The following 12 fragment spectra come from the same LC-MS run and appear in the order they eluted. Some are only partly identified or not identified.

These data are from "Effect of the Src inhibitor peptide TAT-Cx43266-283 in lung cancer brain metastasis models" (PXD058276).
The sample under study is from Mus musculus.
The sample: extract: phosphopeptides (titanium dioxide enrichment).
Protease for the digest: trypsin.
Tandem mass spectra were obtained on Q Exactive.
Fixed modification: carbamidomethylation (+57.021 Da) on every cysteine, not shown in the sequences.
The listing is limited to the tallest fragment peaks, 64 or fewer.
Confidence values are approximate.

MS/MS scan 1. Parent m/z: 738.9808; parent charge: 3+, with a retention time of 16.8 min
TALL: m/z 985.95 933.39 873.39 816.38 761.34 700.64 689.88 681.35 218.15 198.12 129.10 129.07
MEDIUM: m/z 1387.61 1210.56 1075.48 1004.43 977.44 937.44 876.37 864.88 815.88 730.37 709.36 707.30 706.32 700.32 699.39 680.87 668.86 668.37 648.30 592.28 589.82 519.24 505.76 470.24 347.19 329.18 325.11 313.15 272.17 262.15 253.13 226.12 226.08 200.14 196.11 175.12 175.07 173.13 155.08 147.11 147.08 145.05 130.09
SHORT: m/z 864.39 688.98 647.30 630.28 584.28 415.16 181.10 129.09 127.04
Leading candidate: SSS(ph)KDSRPSQAAGDNQGDEAK
Confidence: likely, 75%
Other candidates: S(ph)SSKDSRPSQAAGDNQGDEAK [unlikely, 15%]; SS(ph)SKDSRPSQAAGDNQGDEAK [unlikely, 10%]
From protein: Thyroid hormone receptor-associated protein 3 (Thrap3, Q569Z6)
Ions assigned, taking the likeliest candidate: y1-H2O = 129.10; y1-NH3 = 130.09; a2 = 147.08; y1 = 147.11; b2 = 175.07; y2-H2O = 200.14; y2 = 218.15; int(PSQ) = 313.15; y3-H2O = 329.18; y3 = 347.19; int(GDNQ) = 415.16; y5 = 519.24; y6-NH3 = 630.28; y6 = 647.30; prec-H3PO4^3 = 706.32; y7 = 761.34; y16^2 = 815.88; y17-H2O^2 = 864.39; y17-NH3^2 = 864.88; y17^2 = 873.39; y8 = 876.37; y9 = 933.39; y18^2 = 937.44; y10 = 1004.43; y11 = 1075.48; y14 = 1387.61

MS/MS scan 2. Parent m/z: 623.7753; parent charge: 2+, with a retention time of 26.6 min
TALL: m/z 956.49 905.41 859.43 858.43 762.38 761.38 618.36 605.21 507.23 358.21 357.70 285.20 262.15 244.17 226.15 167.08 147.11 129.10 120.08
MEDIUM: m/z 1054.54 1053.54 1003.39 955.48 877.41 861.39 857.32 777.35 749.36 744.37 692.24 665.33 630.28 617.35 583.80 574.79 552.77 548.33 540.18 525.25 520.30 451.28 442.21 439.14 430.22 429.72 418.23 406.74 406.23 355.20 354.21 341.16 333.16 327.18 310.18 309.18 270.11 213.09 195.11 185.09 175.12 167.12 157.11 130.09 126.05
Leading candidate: RTS(ph)DSTFQPK
Confidence: likely, 65%
Other candidates: RT(ph)SDSTFQPK [unlikely, 30%]
From protein: Protein prune homolog 2 (Prune2, Q52KR3)
Ions assigned, taking the likeliest candidate: immonium F = 120.08; y1-H2O = 129.10; y1-NH3 = 130.09; y1 = 147.11; y2-H2O = 226.15; y2 = 244.17; b3-H3PO4 = 327.18; y3-H2O = 354.21; y3-NH3 = 355.20; b4-H3PO4 = 442.21; b4 = 540.18; prec-H3PO4^2 = 574.79; b6-H3PO4 = 630.28; b7-H3PO4 = 777.35; b7-H2O = 857.32; b8-H3PO4 = 905.41; b8 = 1003.39

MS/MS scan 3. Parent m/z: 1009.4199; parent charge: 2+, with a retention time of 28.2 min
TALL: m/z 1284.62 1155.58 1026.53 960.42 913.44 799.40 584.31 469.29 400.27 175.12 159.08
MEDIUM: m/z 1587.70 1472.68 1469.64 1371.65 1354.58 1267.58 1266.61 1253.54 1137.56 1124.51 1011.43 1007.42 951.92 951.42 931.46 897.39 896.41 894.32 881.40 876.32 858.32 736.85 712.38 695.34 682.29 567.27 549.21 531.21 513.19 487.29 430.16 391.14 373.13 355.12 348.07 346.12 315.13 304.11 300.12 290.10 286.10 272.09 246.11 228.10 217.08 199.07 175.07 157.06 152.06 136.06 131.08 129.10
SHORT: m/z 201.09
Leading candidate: SASSDTSEELNSQDS(ph)PKR
Confidence: confident, 99%
Formula: C75H125N24O39P | Monoisotopic mass: 2016.8273 Da | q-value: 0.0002 | From protein: Na(+)/H(+) exchange regulatory cofactor NHE-RF1 (Nherf1, P70441) | Stretches of unproven order: S1-A2, S4-T6, S7-E8, S12-Q13, P16-K17
Ions assigned: a2 = 131.08; int(SS-H2O) = 157.06; b2 = 159.08; int(SS) = 175.07; y1 = 175.12; int(DT-H2O) = 199.07; int(DT) = 217.08; b3-H2O = 228.10; b3 = 246.11; int(SSD-H2O) = 272.09; int(SDT-H2O) = 286.10; int(SSD) = 290.10; int(SDT) = 304.11; b4-H2O = 315.13; int(SEE) = 346.12; int(SSDT) = 391.14; y3 = 400.27; b5-H2O = 430.16; y4-H3PO4 = 469.29; b6-H2O = 531.21; b6 = 549.21; y4 = 567.27; y5-H3PO4 = 584.31; y5 = 682.29; y6-H3PO4 = 712.38; y13-H3PO4^2 = 736.85; y7-H3PO4 = 799.40; b9-H2O = 876.32; y16-H3PO4^2 = 881.40; b9 = 894.32; y7 = 897.39; y8-H3PO4 = 913.44; prec-H3PO4^2 = 960.42; b10 = 1007.42; y8 = 1011.43; y9-H3PO4 = 1026.53; y9 = 1124.51; y10-H3PO4 = 1155.58; y10 = 1253.54; y11-H3PO4 = 1284.62; y12-H3PO4 = 1371.65; y12 = 1469.64; y13-H3PO4 = 1472.68; y14-H3PO4 = 1587.70

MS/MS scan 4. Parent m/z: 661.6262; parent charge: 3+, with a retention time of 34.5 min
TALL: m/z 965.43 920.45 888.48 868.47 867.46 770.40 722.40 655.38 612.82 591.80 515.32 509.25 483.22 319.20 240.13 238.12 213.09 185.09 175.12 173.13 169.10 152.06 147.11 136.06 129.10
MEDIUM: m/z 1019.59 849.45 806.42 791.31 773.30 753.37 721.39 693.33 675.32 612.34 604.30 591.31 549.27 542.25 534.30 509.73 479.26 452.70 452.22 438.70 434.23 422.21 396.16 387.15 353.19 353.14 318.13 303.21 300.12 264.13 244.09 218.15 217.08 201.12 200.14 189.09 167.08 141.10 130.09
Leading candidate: KSHS(ph)SPSLNPDAS(ph)PVTAK
Confidence: possible, 50%
Other candidates: KSHSS(ph)PSLNPDAS(ph)PVTAK [possible, 40%]; KS(ph)HSSPSLNPDAS(ph)PVTAK [unlikely, 5%]
From protein: PH and SEC7 domain-containing protein 3 (Psd3, Q2PFD7)
Ions assigned, taking the likeliest candidate: y1-H2O = 129.10; y1-NH3 = 130.09; y1 = 147.11; int(SP-H2O) = 167.08; int(SP) = 185.09; y2-H2O = 200.14; y2-NH3 = 201.12; int(PD) = 213.09; y2 = 218.15; y3 = 319.20; b3 = 353.19; b7-H2O^2 = 387.15; b7^2 = 396.16; b4-H3PO4 = 422.21; y9-H3PO4^2 = 434.23; b8^2 = 452.70; y9^2 = 483.22; b5-H3PO4 = 509.25; b9^2 = 509.73; y5 = 515.32; y12-H3PO4^2 = 591.31; y7-H3PO4 = 655.38; b7-H3PO4 = 693.33; y7 = 753.37; y8-H3PO4 = 770.40; b7-H2O = 773.30; b7 = 791.31; b8-H3PO4 = 806.42; y9-H3PO4 = 867.46; b9-H3PO4 = 920.45; y9 = 965.43

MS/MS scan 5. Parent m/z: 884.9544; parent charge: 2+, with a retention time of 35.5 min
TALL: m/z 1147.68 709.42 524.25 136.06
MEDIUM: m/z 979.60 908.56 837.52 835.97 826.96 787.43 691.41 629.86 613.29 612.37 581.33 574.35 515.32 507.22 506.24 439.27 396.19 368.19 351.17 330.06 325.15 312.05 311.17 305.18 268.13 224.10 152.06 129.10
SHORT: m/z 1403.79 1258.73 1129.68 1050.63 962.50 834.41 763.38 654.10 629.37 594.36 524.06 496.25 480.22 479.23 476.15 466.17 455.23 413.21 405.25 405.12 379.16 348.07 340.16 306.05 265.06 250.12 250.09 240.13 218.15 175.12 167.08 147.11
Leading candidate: S(ph)PTGAQPAAAKPPPLSAK
Confidence: confident, 99%
Formula: C75H126N21O26P | Monoisotopic mass: 1767.8921 Da | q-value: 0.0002 | From protein: Interferon regulatory factor 2-binding protein 2 (Irf2bp2, E9Q1P8) | Stretches of unproven order: S1-P2, G4-Q6, P14-L15
Ions assigned: y1-H2O = 129.10; y1 = 147.11; b2-H3PO4 = 167.08; y2 = 218.15; int(PAA) = 240.13; b2 = 265.06; b3-H3PO4 = 268.13; y3 = 305.18; int(PAAA) = 311.17; b4-H3PO4 = 325.15; int(AQPA) = 368.19; b5-H3PO4 = 396.19; b4-H2O = 405.12; int(PPPL) = 405.25; int(PAAAK) = 439.27; int(PTGAQ) = 455.23; b5-H2O = 476.15; y5 = 515.32; b6-H3PO4 = 524.25; y12^2 = 574.35; y6-H2O = 594.36; y6 = 612.37; y13-H2O^2 = 629.37; y13-NH3^2 = 629.86; y7-H2O = 691.41; y7 = 709.42; b9-H3PO4 = 763.38; b10-H3PO4 = 834.41; prec-H3PO4^2 = 835.97; y8 = 837.52; y9 = 908.56; b11-H3PO4 = 962.50; y10 = 979.60; y11 = 1050.63; y12-H2O = 1129.68; y12 = 1147.68; y13-NH3 = 1258.73; y15 = 1403.79

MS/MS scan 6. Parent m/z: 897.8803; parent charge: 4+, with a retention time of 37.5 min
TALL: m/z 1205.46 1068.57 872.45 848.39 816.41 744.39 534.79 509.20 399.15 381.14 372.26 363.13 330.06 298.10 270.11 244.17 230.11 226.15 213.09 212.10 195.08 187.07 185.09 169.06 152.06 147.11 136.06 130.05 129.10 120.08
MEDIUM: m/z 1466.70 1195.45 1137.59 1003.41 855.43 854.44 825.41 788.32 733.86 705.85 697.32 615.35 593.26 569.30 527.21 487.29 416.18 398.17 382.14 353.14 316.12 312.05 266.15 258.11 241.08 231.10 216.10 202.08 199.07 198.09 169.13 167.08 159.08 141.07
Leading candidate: EGETQSGTFEHESQSDFQNSQS(ph)PVQEQDKPK
Confidence: probable, 90%
Formula: C145H219N42O63P | Monoisotopic mass: 3587.4962 Da | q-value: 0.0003 | From protein: RNA binding motif protein 6 (Rbm6, S4R1W5) | Stretches of unproven order: E1-G2, T4-S22, P23-V24
Ions assigned: immonium F = 120.08; y1-H2O = 129.10; y1 = 147.11; a2 = 159.08; b2-H2O = 169.06; b2 = 187.07; int(QS-H2O) = 198.09; int(NS) = 202.08; int(TQ-H2O) = 212.10; int(ET-H2O) = 213.09; int(QS) = 216.10; y2-H2O = 226.15; int(TQ) = 230.11; int(ET) = 231.10; y2 = 244.17; int(QE) = 258.11; b3-H2O = 298.10; b3 = 316.12; y3 = 372.26; b4-H2O = 399.15; int(GETQ) = 416.18; y4 = 487.29; b5-H2O = 527.21; y9^2 = 534.79; y10-H3PO4^2 = 569.30; y5 = 615.35; int(PVQEQD) = 697.32; y13-H3PO4^2 = 733.86; y6 = 744.39; y7-H2O = 854.44; y7-NH3 = 855.43; y7 = 872.45; y9 = 1068.57; y10-H3PO4 = 1137.59

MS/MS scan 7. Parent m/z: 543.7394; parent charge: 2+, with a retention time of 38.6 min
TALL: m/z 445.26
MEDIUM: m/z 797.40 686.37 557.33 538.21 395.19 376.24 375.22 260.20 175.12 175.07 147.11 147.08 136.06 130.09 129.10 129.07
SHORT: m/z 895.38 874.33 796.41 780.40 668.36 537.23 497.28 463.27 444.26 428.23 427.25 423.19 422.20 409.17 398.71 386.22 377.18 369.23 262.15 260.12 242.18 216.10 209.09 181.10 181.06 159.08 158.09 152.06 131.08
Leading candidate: SSQES(ph)LDIK
Confidence: confident, 99%
Formula: C41H72N11O21P | Monoisotopic mass: 1085.4642 Da | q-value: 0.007 | From protein: Ribosomal protein S6 kinase delta-1 (Rps6kc1, Q8BLK9) | Stretches of unproven order: Q3-L6
Ions assigned: y1-H2O = 129.10; y1-NH3 = 130.09; a2 = 147.08; y1 = 147.11; b2 = 175.07; y2-H2O = 242.18; y2 = 260.20; y3 = 375.22; y5-H3PO4 = 557.33; y6-H3PO4 = 686.37; y7-NH3 = 895.38

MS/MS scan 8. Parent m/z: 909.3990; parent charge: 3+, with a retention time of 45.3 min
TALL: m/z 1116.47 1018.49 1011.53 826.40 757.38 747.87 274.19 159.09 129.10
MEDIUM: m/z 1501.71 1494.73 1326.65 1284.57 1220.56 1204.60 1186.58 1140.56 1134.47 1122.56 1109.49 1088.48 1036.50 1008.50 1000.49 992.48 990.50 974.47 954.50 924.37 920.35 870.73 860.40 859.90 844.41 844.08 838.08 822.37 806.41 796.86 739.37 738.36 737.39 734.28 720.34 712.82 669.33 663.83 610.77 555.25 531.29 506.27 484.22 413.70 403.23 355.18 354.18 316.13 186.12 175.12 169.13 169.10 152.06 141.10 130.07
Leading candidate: ETS(ph)PTRGEPVPAWEGKS(ph)PEQEVR
Confidence: likely, 75%
Other candidates: ET(ph)SPTRGEPVPAWEGKS(ph)PEQEVR [unlikely, 15%]; ETSPT(ph)RGEPVPAWEGKS(ph)PEQEVR [unlikely, 5%]
From protein: Microtubule-associated protein 1A (Map1a, Q9QYR6)
Ions assigned, taking the likeliest candidate: int(PA-CO) = 141.10; immonium W = 159.09; int(PA) = 169.10; y1 = 175.12; int(GK) = 186.12; y2 = 274.19; int(WE) = 316.13; int(PAW) = 355.18; y3 = 403.23; y7-H3PO4^2 = 413.70; int(PAWE) = 484.22; y4 = 531.29; y9^2 = 555.25; y10-H2O^2 = 610.77; y11-H3PO4^2 = 663.83; int(PAWEGK) = 669.33; y11^2 = 712.82; b6-H2O = 734.28; y6-H2O = 739.37; y13-H3PO4^2 = 747.87; y6 = 757.38; y13^2 = 796.86; y7-H3PO4 = 826.40; b8-H2O = 920.35; y7 = 924.37; y8-H3PO4 = 954.50; y9-H3PO4 = 1011.53; b10-H3PO4 = 1036.50; y9 = 1109.49; b10-H2O = 1116.47; b10 = 1134.47; y10-H3PO4 = 1140.56; b12-H3PO4 = 1204.60; b12-H2O = 1284.57; y13-H3PO4 = 1494.73

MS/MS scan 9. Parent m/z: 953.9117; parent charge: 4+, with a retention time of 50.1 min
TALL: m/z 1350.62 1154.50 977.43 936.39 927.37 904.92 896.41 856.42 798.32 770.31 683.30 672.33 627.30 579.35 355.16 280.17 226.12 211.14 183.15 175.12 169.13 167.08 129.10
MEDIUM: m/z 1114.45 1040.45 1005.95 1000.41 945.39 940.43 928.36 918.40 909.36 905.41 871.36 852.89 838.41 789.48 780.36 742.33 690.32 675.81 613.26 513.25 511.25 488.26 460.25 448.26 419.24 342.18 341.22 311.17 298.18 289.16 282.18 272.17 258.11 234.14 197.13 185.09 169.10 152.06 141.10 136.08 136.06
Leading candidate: RYVS(ph)SDGTEKEEVTMQGMPQEPVNIEDGDNYSK
Confidence: likely, 65%
Other candidates: RYVSS(ph)DGTEKEEVTMQGMPQEPVNIEDGDNYSK [unlikely, 25%]
From protein: Ankyrin-2 (Ank2, Q8C8R3)
Ions assigned, taking the likeliest candidate: y1-H2O = 129.10; immonium Y = 136.08; y2 = 234.14; int(PVN) = 311.17; int(PQE) = 355.16; b3 = 419.24; b4-H3PO4 = 488.26; y4 = 511.25; y11^2 = 627.30; y12^2 = 675.81; y6 = 683.30; b6-H3PO4 = 690.32; y7 = 798.32; y15^2 = 852.89; y8-H2O = 909.36; y16^2 = 918.40; y8 = 927.37; b8-H2O = 928.36; b17-H3PO4^2 = 940.43; b9-H3PO4 = 977.43; b18-H3PO4^2 = 1005.95; y9 = 1040.45; y10 = 1154.50; y12 = 1350.62

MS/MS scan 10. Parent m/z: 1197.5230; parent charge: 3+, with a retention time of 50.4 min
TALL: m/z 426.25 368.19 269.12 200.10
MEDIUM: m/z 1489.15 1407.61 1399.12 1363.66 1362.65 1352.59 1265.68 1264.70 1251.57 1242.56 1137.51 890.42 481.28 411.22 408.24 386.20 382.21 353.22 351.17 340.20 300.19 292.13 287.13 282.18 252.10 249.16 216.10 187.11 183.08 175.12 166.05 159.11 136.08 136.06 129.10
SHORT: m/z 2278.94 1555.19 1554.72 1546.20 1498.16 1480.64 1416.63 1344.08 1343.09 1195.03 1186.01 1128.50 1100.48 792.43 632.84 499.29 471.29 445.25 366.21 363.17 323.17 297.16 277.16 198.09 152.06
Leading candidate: AQSVLYQSDLDESESCTAEDGATSRPLSS(ph)PPGR
Confidence: likely, 80%
Other candidates: AQSVLYQSDLDESESCTAEDGATSRPLS(ph)SPPGR [unlikely, 10%]
From protein: Adhesion G protein-coupled receptor L1 (Adgrl1, Q80TR1)
Ions assigned, taking the likeliest candidate: immonium Y = 136.08; int(SV-CO) = 159.11; y1 = 175.12; b2-NH3 = 183.08; int(SV) = 187.11; int(QS-H2O) = 198.09; b2 = 200.10; int(QS) = 216.10; int(LY-CO) = 249.16; b3-H2O = 269.12; int(LY) = 277.16; int(SVL-H2O) = 282.18; b3 = 287.13; int(YQ) = 292.13; int(SVL) = 300.19; b4-H2O = 368.19; b4 = 386.20; y4-H2O = 408.24; y4 = 426.25; b5-H2O = 481.28; b5 = 499.29; y13-H3PO4^2 = 632.84; y8-H3PO4 = 792.43; y8 = 890.42; y13 = 1362.65; y13+i = 1363.66

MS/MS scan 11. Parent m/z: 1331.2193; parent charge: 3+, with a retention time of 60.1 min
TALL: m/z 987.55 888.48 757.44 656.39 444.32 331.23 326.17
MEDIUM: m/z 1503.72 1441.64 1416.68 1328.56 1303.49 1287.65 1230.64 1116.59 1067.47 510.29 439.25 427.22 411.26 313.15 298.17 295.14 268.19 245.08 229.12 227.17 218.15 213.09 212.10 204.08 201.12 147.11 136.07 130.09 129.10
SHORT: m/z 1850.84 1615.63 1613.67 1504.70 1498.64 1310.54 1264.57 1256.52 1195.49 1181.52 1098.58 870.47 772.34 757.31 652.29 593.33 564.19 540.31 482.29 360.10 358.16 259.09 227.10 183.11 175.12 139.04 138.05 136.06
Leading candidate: IDEPNTPYHNM(ox)IGDDEDAYS(ph)DSEGNEVMTPDILAK
Confidence: probable, 95%
Formula: C164H248N41O69PS2 | Monoisotopic mass: 3990.6337 Da | Stretches of unproven order: I1-D2, P4-H9, D15-D21, P30-D31
Ions assigned: y1-H2O = 129.10; y1-NH3 = 130.09; immonium Y = 136.07; y1 = 147.11; a2 = 201.12; int(PN) = 212.10; int(PD) = 213.09; y2 = 218.15; int(EP) = 227.10; int(IL) = 227.17; b2 = 229.12; int(DE) = 245.08; int(PNT-H2O) = 295.14; int(PNT) = 313.15; int(PDI) = 326.17; y3 = 331.23; b3 = 358.16; int(DDE) = 360.10; int(TPDI) = 427.22; int(PDIL) = 439.25; y4 = 444.32; int(PDILA) = 510.29; b6-H2O = 652.29; y6 = 656.39; y7 = 757.44; int(PYHNM(ox)I) = 772.34; y8-H2O = 870.47; y8 = 888.48; y9 = 987.55; b9 = 1067.47; y10-H2O = 1098.58; y10 = 1116.59; b10 = 1181.52; y11 = 1230.64; y12 = 1287.65; b11-H2O = 1310.54; b11 = 1328.56; y13 = 1416.68; b12 = 1441.64; b13 = 1498.64; y14 = 1503.72; b14 = 1613.67; y17-H3PO4 = 1850.84

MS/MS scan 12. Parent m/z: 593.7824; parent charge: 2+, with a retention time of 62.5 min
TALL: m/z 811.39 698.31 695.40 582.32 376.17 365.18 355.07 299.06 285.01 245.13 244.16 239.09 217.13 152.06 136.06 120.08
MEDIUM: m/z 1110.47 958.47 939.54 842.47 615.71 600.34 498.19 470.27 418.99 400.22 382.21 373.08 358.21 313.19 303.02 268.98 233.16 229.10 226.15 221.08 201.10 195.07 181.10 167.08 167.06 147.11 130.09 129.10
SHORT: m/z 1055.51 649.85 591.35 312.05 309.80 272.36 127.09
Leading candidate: MPFLSISS(ph)PK
Confidence: probable, 90%
Other candidates: MPFLSIS(ph)SPK [unlikely, 10%]
Formula: C51H84N11O17PS | Monoisotopic mass: 1185.5505 Da | From protein: AHNAK nucleoprotein (Ahnak, E9Q616) | Stretches of unproven order: S5-I6, S7-S8
Ions assigned, taking the likeliest candidate: immonium F = 120.08; y1-H2O = 129.10; y1-NH3 = 130.09; y1 = 147.11; a2 = 201.10; y2-H2O = 226.15; b2 = 229.10; y2 = 244.16; y3-H3PO4 = 313.19; int(PFL) = 358.21; b3 = 376.17; y4-H3PO4 = 400.22; y4 = 498.19; y6-H3PO4 = 600.34; y6 = 698.31; y7 = 811.39; y8 = 958.47; y9 = 1055.51